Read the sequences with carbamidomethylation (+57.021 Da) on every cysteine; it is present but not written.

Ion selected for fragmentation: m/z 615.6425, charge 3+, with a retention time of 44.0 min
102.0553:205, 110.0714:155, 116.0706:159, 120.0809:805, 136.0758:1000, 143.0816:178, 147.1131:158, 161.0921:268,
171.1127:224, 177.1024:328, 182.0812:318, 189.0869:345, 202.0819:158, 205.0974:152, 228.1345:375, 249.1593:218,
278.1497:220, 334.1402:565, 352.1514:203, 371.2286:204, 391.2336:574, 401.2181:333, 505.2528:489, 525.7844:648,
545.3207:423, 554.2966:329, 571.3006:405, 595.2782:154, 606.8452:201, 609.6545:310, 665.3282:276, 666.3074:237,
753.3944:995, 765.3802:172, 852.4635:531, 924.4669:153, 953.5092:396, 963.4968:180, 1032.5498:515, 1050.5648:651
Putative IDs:
- STYLNSEPTVAQYPFK | confident
PTMs: none
Calculated mass: 1843.8992 Da
Precursor error: +3.5 ppm
Intensity explained: 67%
Protein match: Titin (TTN, Q8WZ42)
Protein positions: 23251-23266
Measured neutral mass: 1843.906 Da
Explained peaks: 102.06 = Imm-E; 120.08 = Imm-F; 136.08 = Imm-Y; 147.11 = y1; 161.09 = a2; 171.11 = internal-VA; 189.09 = b2; 202.08 = internal-NS; 228.13 = internal-LN; 334.14 = b3-18; 352.15 = b3; 391.23 = y3; 525.78 = y9(2+); 554.30 = y4; 665.33 = y5-17; 666.31 = b6; 753.39 = y6; 852.46 = y7; 953.51 = y8; 1032.55 = y9-18; 1050.56 = y9

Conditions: The sample comes from Homo sapiens. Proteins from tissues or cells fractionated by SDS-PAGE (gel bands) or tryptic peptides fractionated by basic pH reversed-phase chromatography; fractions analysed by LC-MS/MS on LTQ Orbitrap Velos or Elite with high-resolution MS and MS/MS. The sample: clinical group: histologically normal; time: adult; material: heart; extract: basic reversed-phase peptide fractionation; method: basic reversed-phase fractionation, LTQ Orbitrap Velos; fraction: 10. Digestion was done with trypsin. Fragmentation was carried out by HCD.